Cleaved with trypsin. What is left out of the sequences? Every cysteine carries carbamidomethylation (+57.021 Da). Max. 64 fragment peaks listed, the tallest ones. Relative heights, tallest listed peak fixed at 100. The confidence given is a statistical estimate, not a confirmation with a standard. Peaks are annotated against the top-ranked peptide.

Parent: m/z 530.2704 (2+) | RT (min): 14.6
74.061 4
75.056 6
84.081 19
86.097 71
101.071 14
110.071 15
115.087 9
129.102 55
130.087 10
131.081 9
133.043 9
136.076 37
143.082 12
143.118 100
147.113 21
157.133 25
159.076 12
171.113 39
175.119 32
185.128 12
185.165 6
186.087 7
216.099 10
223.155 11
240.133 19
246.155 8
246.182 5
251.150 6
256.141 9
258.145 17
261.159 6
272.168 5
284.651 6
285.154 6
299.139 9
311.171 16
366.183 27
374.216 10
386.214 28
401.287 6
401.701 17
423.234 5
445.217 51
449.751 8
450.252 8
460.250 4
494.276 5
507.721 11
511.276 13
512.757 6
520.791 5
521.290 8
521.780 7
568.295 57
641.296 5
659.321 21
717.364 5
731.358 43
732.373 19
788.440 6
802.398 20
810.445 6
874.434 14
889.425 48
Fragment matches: [(175.119, "y1"), (246.155, "y2"), (374.216, "y3"), (511.276, "y4"), (568.295, "y5"), (284.651, "y5++"), (731.358, "y6"), (366.183, "y6++"), (802.398, "y7"), (401.701, "y7++"), (889.425, "y8"), (445.217, "y8++"), (171.113, "b2"), (258.145, "b3"), (240.133, "b3-H2O"), (311.171, "b4-H2O"), (143.118, "a2"), (131.081, "internal-SA-CO"), (159.076, "internal-SA"), (86.097, "L/I immonium"), (101.071, "Q immonium"), (110.071, "H immonium"), (136.076, "Y immonium")]
Interpretation: GISAYGHQAR
Est. probability: 0.99
Not ruled out: none in contention
Modified residues: none; Chemical formula: C45H70N16O14; Monoisotopic mass: 1058.5257 Da; Precursor error: +0.5 ppm; Residues whose order the peaks leave open: G1-I2